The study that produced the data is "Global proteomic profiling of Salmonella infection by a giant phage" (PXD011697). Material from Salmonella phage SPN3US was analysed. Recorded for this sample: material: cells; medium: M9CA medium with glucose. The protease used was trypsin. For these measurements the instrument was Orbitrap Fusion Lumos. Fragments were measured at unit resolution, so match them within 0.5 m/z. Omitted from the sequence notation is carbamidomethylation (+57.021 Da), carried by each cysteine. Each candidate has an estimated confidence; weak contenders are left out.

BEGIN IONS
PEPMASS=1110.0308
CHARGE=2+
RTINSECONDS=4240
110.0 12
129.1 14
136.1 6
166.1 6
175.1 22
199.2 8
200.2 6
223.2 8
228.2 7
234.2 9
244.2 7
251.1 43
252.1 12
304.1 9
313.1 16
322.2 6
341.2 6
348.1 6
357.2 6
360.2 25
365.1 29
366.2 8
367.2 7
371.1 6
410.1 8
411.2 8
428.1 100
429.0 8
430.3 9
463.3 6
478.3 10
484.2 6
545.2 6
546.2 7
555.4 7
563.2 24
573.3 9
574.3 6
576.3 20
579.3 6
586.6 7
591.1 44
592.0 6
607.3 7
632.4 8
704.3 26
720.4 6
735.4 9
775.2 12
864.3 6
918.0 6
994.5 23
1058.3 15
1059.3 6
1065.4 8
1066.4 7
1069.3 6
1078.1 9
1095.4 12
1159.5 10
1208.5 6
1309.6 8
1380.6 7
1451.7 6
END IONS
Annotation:
110.0	immonium H
136.1	immonium Y
175.1	y1
313.1	b3
410.1	b4-H2O
428.1	b4
429.0	b4 13C
563.2	a5
573.3	b5-H2O
591.1	b5
592.0	b5 13C
704.3	b6
775.2	b7
1058.3	y8
1059.3	y8 13C
1159.5	y9
Peptide: (+26.02)-DGNDYLAATITPQHLM(+15.99)FNR (0.90)
Theoretical neutral mass: 2218.0477 Da
Mass error: -0.3 ppm
Explained intensity: 41%
Backbone bonds with an ion: 8 of 18
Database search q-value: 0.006
Observed mass: 2218.047 Da
Stretches of unproven order: D1-N3, A8-I10, P12-N18